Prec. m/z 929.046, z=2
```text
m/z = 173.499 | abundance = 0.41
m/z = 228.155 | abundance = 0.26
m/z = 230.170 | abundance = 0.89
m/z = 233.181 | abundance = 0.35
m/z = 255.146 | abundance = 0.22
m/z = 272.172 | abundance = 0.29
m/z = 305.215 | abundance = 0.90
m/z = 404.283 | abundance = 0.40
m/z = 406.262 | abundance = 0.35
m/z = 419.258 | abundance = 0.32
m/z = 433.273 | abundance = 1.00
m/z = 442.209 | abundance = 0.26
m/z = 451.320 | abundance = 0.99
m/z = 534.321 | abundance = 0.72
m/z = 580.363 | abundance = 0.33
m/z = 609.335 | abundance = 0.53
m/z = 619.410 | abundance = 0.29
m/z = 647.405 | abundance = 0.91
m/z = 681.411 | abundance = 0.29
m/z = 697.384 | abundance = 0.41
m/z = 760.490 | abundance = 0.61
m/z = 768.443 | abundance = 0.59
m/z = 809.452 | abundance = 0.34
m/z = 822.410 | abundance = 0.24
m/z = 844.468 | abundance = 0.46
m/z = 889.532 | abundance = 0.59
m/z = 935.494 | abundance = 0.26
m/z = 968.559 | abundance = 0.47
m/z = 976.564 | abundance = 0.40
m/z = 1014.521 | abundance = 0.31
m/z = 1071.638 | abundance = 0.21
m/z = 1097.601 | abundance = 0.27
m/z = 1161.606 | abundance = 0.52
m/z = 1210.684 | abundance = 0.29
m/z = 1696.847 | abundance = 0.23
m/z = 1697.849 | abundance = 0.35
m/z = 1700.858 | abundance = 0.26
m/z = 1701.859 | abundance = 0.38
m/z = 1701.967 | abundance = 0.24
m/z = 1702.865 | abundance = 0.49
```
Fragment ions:
451.320: y1 +K(+304.21)
580.363: y2 +E
681.411: y3 +T
768.443: y4 +S
968.559: y6 +SL
1097.601: y7 +E
1210.684: y8 +L
433.273: b1 +(+304.21)-Q
534.321: b2 +T
647.405: b3 +L
760.490: b4 +L
889.532: b5 +E
976.564: b6 +S
1071.638: b7-H2O
619.410: a3
305.215: whole tag
Proposed sequence: (+304.21)-QTLLESLSTEK(+304.21)
Match confidence: 99%
Elemental formula: C69[13C]14H143N15[15N]4O27
Calculated monoisotopic mass: 1856.0752 Da
Intensity explained: 50%
From protein: Golgin subfamily A member 5 (Golga5, Q3ZU82)
Protein positions: 599-609
Organism: Rattus norvegicus
Order taken from the database: none

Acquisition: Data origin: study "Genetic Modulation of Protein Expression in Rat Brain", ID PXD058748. The sample was taken from Rattus norvegicus. The sample: material: whole brain. Enzymatic digestion was performed using trypsin. The instrument was Orbitrap Fusion, and the fragmentation method was HCD.